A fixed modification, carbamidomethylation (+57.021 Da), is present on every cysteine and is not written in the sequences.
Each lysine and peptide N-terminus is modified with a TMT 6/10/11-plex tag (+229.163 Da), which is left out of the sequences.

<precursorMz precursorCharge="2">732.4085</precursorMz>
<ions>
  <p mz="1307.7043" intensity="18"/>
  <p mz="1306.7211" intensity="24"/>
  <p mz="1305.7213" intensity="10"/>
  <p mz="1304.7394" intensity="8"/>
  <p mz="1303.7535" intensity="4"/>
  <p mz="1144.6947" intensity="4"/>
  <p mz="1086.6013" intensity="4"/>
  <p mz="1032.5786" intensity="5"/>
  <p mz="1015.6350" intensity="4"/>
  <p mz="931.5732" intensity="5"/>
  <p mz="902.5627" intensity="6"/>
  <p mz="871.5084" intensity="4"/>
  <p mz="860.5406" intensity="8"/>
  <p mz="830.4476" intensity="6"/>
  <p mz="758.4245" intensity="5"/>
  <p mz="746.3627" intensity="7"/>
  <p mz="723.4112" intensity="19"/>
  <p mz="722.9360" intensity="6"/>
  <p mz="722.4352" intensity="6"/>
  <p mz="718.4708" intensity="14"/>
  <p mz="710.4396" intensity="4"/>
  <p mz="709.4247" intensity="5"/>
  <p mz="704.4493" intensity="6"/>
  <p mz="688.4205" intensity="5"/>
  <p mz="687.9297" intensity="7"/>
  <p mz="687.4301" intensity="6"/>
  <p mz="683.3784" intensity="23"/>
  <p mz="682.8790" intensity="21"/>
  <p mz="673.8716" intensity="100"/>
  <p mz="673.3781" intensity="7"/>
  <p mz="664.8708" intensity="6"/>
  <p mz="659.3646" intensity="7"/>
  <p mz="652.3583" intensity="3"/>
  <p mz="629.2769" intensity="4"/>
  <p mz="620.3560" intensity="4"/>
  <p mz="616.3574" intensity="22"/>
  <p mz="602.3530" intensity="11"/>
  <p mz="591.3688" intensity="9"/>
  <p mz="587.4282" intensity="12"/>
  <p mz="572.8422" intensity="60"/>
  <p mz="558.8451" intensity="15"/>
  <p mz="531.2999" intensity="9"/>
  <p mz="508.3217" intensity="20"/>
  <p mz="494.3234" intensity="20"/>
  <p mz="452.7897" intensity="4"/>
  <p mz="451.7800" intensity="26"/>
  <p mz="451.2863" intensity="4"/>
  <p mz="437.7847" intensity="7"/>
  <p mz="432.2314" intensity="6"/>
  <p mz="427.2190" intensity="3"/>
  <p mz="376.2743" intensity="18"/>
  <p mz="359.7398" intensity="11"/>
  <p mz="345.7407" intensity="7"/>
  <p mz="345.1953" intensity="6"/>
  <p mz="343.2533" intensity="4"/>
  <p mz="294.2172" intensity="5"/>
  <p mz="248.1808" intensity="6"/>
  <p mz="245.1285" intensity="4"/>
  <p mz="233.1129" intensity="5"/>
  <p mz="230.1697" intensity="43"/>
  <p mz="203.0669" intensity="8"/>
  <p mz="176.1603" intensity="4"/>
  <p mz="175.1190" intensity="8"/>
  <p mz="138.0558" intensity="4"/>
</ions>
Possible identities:
* KMPSIESDV (98%)
Mods: only the fixed ones; Chemical formula: C58[13C]8H112N12[15N]2O20S; Error: -5.6 ppm; Share of listed intensity explained: 48%; Bonds covered: 7 of 8; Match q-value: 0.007; Species: Mus musculus; Stretches of unproven order: P3-S4
Matched peaks: y2 at 233.1129, y7 at 746.3627, b1 at 587.4282, b2 at 718.4708, b4^2 at 451.7800, b5 at 1015.6350, b5^2 at 508.3217, b6^2 at 572.8422, b7^2 at 616.3574, b8^2 at 673.8716, b8-18^2 at 664.8708, precursor-18^2 at 723.4112, int(SD) at 203.0669, int(PSIE) at 427.2190, int(PSIESD) at 629.2769, intact tag at 230.1697

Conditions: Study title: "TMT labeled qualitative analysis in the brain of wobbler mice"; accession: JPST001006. Species of origin: Mus musculus. The study compares brain proteomes of wobbler mice, a model of amyotrophic lateral sclerosis (ALS), with wild-type littermates. Samples were TMT-labelled, pooled and fractionated at high pH; each run is one fraction of the pooled mixture. Experimental condition: material: brain; tmt mix: wobbler and wild type; fraction: 12. The digesting enzyme was trypsin. Instrument = Q Exactive.